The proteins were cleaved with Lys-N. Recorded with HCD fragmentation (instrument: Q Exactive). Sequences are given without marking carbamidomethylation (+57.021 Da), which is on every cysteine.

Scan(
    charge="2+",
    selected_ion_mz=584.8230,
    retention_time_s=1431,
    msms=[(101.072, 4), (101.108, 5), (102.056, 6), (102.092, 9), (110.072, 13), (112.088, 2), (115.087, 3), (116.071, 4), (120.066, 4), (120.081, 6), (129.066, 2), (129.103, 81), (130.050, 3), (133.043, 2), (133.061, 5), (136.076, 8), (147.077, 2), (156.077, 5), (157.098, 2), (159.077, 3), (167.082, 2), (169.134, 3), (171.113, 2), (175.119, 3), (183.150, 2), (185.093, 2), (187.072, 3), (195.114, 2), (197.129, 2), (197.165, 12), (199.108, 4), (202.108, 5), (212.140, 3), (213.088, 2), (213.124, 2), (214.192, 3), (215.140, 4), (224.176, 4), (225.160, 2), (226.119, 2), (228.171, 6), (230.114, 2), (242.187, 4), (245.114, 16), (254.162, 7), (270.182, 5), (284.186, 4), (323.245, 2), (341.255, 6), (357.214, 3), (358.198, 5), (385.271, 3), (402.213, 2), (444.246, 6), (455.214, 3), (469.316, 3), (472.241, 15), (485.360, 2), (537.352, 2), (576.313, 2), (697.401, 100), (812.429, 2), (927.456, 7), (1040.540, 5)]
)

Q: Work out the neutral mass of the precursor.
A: It is 1167.631 Da, since (m/z − 1.00728) × 2 gives that value.

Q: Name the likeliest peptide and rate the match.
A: KIDDPRPTIGG (0.99)

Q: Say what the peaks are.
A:
101.11  a(1)
112.09  immonium R-17
133.06  y(2)
214.19  a(2)
224.18  b(2)-18
225.16  b(2)-17
242.19  b(2)
357.21  b(3)
444.25  y(5)
455.21  b(4)-17
472.24  b(4)
576.31  precursor-17^2
697.40  y(7)
812.43  y(8)
927.46  y(9)
1040.54  y(10)

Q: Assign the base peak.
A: The m/z 697.401 peak is y(7), meaning the last 7 residues (PRPTIGG), charge 1+.